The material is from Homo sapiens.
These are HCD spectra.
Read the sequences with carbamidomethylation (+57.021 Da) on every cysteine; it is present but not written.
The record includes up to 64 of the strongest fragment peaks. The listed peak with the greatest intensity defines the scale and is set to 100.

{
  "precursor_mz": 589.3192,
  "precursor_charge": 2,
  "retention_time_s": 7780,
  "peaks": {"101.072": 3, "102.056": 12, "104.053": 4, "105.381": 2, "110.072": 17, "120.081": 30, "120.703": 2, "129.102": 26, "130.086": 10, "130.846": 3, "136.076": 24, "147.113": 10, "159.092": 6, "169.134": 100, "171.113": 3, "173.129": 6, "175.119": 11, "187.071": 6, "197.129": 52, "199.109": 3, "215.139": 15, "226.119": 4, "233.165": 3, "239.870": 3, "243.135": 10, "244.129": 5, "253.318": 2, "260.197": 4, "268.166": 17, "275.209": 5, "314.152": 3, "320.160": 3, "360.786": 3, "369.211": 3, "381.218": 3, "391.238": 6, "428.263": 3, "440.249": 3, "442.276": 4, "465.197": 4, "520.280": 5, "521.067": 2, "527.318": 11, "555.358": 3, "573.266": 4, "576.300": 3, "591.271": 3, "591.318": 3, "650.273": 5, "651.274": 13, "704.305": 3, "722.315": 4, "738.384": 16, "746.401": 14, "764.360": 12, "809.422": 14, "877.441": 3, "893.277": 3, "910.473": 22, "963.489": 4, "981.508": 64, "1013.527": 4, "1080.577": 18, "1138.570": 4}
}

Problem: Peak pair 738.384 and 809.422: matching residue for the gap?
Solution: The spacing comes out at 71.038. That corresponds to alanine (A), residue mass 71.037.

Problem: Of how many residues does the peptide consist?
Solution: 11 residues in total.

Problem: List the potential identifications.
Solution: PVATAFAEMLK
Est. probability: 0.99
Lower-ranked matches: none

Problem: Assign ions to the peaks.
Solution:
102.056 → E immonium
104.053 → M immonium
120.081 → F immonium
129.102 → y1-H2O
130.086 → y1-NH3
147.113 → y1
169.134 → a2
171.113 → VA internal
197.129 → b2
226.119 → ATA-H2O internal
244.129 → ATA internal
260.197 → y2
268.166 → b3
320.160 → TAF internal
369.211 → b4
391.238 → y3
440.249 → b5
520.280 → y4
591.318 → y5
738.384 → y6
809.422 → y7
910.473 → y8
963.489 → y9-H2O
981.508 → y9
1080.577 → y10

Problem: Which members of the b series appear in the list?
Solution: b2, b3, b4 and b5.

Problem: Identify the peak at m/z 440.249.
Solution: The peak at m/z 440.249 comes from b5, that is, the first 5 residues (PVATA), charge 1+.